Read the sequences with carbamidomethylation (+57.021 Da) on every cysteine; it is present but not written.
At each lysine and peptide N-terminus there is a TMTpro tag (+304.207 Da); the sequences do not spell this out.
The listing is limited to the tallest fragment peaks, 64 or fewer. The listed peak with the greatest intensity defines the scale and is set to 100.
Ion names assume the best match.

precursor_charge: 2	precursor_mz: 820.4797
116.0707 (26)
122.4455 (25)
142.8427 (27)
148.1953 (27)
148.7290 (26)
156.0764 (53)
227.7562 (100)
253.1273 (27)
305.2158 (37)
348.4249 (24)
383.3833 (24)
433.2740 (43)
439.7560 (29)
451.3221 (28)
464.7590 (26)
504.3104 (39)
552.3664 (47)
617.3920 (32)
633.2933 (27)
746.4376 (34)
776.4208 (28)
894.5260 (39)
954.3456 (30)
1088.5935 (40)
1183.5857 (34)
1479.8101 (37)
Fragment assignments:
| m/z | ion |
|---|---|
| 451.3221 | y1 |
| 552.3664 | y2 |
| 894.5260 | y6 |
| 433.2740 | b1 |
| 504.3104 | b2 |
| 617.3920 | b3 |
| 746.4376 | b4 |
| 1088.5935 | b8 |
| 305.2158 | cleaved tag |
Proposed peptide: QALEGGLDTK
Assignment confidence: very strong
PTMs: only the fixed ones | Error: +0.6 ppm | Explained intensity: 37% | Bond coverage: 6 of 9 | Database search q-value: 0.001 | Protein: Ski oncogene (SKI, P12755) | Species: Homo sapiens | Stretches of unproven order: G5-D8

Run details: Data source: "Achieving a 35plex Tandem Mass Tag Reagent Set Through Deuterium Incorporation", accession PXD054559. Organism of origin: Homo sapiens. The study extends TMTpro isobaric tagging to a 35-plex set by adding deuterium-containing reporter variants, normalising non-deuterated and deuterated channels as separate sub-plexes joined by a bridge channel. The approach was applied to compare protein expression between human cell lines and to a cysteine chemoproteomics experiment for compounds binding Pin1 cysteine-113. Sample conditions: material: cells. Protease used: trypsin. The experiment used HCD for fragmentation.